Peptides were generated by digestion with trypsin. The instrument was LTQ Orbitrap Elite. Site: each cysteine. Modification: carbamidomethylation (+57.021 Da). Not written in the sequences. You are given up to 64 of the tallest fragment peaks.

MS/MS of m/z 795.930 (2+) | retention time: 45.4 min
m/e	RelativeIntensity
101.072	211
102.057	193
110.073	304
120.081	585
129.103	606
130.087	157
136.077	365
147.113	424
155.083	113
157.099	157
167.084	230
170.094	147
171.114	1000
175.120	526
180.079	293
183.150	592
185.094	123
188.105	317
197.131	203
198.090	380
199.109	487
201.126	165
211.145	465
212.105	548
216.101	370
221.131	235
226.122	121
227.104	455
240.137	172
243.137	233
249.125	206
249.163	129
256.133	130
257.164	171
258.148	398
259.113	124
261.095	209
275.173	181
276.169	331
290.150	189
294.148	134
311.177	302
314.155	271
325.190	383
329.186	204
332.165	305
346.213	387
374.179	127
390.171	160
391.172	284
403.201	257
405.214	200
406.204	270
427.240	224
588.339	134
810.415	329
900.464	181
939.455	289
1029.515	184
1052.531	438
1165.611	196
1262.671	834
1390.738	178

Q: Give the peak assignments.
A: y1+ 175.120 | y2+ 276.169 | y3+ 405.214 | y6+ 810.415 | y7+ 939.455 | y8+ 1052.531 | y9+ 1165.611 | y10+ 1262.671 | b2+ 216.101 | b3+ 329.186 | b2-H2O+ 198.090 | b3-H2O+ 311.177 | a1+ 101.072 | a2+ 188.105 | int(IEY) 406.204 | imm E 102.057 | imm Y 136.077

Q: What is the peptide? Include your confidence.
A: QSLPIIEYLEETR
Estimated probability: 99%